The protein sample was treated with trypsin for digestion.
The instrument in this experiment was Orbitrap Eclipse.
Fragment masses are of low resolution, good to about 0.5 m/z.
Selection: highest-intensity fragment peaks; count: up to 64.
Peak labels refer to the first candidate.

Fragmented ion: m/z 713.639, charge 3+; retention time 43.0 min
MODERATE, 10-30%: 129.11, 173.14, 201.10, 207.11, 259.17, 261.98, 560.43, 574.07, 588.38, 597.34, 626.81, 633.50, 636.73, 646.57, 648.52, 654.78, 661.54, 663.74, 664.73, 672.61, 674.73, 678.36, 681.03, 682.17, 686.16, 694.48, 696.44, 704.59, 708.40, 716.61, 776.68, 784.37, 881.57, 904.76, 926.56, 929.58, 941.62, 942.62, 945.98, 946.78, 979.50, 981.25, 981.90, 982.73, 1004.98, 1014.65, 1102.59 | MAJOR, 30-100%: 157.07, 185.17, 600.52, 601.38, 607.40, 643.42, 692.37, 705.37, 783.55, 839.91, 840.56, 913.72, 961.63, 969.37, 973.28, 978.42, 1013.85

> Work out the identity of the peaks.
607.40 y(5); 694.48 y(6) +S; 941.62 y(8) +SC(cam); 597.34 y(10)(2+) +DH; 661.54 y(11)(2+) +Q; 783.55 y(13)(2+) +DE; 839.91 y(14)(2+) +L; 560.43 y(14)(3+); 913.72 y(15)(2+) +M(ox); 1013.85 y(17)(2+) +AE; 185.17 b(2) +IA; 643.42 b(11)(2+); 129.11 y(1)-H2O; 157.07 a(2)

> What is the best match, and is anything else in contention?
IAEM(ox)LDEQDHSC(cam)SPFTDK, probability 99%

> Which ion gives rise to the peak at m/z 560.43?
Ion y(14)(3+) is the peak at m/z 560.43: the last 14 residues (LDEQDHSCSPFTDK), charge 3+.

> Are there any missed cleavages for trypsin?
There are none.

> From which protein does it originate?
TDC1, putative (TGME49_244370, A0A125YIE1), residues 558 to 575.

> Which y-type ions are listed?
y5, y6, y8, y10, y11, y13, y14, y15 and y17.